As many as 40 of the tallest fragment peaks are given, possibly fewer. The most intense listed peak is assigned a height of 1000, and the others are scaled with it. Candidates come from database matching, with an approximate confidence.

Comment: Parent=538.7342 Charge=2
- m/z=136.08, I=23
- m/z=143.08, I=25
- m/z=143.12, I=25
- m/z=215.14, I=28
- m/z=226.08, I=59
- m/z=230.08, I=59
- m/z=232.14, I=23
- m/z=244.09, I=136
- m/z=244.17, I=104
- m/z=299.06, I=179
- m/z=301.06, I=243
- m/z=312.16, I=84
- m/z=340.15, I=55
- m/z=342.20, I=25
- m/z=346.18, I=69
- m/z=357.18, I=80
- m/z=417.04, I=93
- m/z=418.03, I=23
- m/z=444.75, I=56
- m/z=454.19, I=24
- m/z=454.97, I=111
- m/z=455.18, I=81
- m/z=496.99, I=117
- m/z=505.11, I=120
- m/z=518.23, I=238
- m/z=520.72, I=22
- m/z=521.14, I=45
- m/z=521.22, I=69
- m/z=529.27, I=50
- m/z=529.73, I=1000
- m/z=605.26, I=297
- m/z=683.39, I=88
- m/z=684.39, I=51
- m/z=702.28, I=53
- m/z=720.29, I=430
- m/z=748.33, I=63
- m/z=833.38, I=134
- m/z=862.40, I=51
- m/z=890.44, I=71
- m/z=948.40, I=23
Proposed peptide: QDIDSGDNGR (almost certain, 99%)
Chemical formula: C40H65N15O20
Bond coverage: 7 of 9
Protein's organism: Homo sapiens
Precursor neutral mass: 1075.454 Da
Order not fixed by the main ion series: G6-D7, G9-R10
Peaks accounted for: {"232.14": "y2", "346.18": "y3", "518.23": "y5", "605.26": "y6", "720.29": "y7", "833.38": "y8", "948.40": "y9", "244.09": "b2", "357.18": "b3", "702.28": "y7-H2O", "226.08": "b2-H2O", "340.15": "b3-NH3", "454.19": "b4-H2O", "455.18": "b4-NH3", "529.73": "precursor-H2O++", "230.08": "DN internal"}

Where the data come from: Organism(s): Homo sapiens. Acquired with HCD fragmentation.